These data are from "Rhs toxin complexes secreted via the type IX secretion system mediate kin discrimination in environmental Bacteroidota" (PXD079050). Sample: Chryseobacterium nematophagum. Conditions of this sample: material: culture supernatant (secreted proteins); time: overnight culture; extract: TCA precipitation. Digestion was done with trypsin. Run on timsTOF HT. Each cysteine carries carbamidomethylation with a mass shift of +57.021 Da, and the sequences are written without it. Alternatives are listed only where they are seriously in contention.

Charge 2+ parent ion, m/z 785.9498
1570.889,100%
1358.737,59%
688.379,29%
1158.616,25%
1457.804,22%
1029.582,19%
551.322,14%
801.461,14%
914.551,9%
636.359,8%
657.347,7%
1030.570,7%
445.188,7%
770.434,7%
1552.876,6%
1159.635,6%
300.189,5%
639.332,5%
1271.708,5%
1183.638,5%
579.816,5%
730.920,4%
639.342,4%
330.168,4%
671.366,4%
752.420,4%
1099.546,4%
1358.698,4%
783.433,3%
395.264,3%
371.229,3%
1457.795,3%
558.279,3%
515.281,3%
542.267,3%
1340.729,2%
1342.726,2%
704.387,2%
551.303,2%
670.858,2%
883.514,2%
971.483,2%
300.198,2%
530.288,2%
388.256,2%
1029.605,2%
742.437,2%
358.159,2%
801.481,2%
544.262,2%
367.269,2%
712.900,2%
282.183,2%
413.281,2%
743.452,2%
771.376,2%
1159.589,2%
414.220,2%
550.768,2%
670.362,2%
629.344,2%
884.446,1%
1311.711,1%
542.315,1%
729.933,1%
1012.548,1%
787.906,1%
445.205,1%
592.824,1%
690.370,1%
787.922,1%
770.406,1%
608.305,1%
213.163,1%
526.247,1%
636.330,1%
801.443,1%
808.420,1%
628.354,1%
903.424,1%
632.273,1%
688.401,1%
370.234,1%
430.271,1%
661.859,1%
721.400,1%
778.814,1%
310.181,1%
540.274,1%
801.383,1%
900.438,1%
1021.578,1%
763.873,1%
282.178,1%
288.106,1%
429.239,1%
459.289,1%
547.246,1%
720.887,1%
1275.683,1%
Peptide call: IVSIEDLIHYQLK
Posterior probability: 99%
Modified residues: none
Molecular formula: C73H119N17O21
Monoisotopic mass: 1569.8766 Da
Precursor error: +5.3 ppm
Protein: 3,4-dihydroxy-2-butanone 4-phosphate synthase (ribB, A0A3M7TIF2)
Residues: 193-205
Order not shown by the fragments: none
Fragment matches:
ion	m/z
precursor	1570.889
y11	1358.737
y5	688.379
y9	1158.616
y12	1457.804
y8	1029.582
y4	551.322
y6	801.461
y7	914.551
y10++	636.359
b6	657.347
b7	770.434
b3	300.189
b6-H2O	639.332
y10	1271.708
b10	1183.638
y9++	579.816
internal-SIE	330.168
y11-NH3++	671.366
b7-H2O	752.420
b4-H2O	395.264
y3-NH3	371.229
y8++	515.281
y11-H2O	1340.729
b12-NH3++	704.387
y11-H2O++	670.858
b8	883.514
y3	388.256
a7	742.437
b12++	712.900
b3-H2O	282.183
b4	413.281
b11	1311.711
b5	542.315
y8-NH3	1012.548
b2	213.163
internal-VSIE	429.239
y12-NH3++	720.887